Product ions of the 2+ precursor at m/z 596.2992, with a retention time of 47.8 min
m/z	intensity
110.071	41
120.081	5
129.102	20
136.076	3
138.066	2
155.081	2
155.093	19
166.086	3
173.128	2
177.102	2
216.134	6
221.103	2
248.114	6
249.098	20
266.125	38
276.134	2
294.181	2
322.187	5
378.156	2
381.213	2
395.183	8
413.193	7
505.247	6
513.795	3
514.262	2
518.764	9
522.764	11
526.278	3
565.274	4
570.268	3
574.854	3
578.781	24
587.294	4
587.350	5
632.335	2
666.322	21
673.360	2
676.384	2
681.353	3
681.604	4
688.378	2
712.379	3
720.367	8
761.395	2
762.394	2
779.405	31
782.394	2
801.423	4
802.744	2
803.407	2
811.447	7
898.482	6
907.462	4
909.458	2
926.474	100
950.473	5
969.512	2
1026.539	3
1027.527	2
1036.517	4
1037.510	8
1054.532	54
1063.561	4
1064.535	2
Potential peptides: {"HQFITNERF": 0.99}
Molecular formula: C54H78N16O15; Monoisotopic mass: 1190.5833 Da; Mass error: +0.5 ppm; Matched intensity: 66%; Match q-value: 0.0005; Observed mass: 1190.584 Da; Residues the ladder does not order: N6-E7
Labelled peaks: {"y7": 926.474, "y8": 1054.532, "imm H": 110.071, "b2": 266.125, "y6": 779.405, "y5": 666.322, "b2-NH3": 249.098, "y8-H2O++": 518.764, "y8-NH3": 1037.510, "b3-H2O": 395.183, "b3": 413.193, "b8-NH3++": 505.247, "b2-H2O": 248.114, "y2": 322.187, "imm F": 120.081, "prec-H2O++": 587.294, "y8-H2O": 1036.517, "y4": 565.274, "y1": 166.086, "b4": 526.278, "y6-H2O": 761.395, "int(QF)": 276.134}

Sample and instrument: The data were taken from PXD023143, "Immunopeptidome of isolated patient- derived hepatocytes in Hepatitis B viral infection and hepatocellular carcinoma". The sample was taken from Homo sapiens. Experimental condition: extract: HLA-I bound peptides (immunoprecipitation). A protease was not used on the sample before the peptides were measured. Precursors were fragmented using HCD; instrument: Orbitrap Fusion Lumos.